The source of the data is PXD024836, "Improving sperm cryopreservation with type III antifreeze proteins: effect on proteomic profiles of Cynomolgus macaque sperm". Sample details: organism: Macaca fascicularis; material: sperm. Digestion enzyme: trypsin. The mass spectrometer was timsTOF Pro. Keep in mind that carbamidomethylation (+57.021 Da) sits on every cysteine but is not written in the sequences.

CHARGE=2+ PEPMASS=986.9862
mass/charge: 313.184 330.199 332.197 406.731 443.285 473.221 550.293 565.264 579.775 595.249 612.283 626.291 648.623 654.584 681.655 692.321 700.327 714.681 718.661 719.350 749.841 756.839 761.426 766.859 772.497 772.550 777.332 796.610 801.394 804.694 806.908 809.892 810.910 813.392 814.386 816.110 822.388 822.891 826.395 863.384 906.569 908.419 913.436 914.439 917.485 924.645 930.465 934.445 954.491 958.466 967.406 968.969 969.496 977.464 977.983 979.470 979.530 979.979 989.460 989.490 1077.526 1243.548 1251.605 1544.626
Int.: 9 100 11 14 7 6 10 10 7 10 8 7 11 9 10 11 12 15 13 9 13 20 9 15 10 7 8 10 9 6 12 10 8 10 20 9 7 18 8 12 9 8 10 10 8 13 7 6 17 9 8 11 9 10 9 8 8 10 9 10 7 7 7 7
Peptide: MMITSQDVLHSWTIPTL 65%; other 35%
Ions assigned: y3 +PTL (330.199); y4 +I (443.285); y8 (954.491); b11 (1243.548); b14++ +WTI (822.388); b13-H2O++ (756.839); b14-H2O++ (813.392); p-H2O++ (977.983)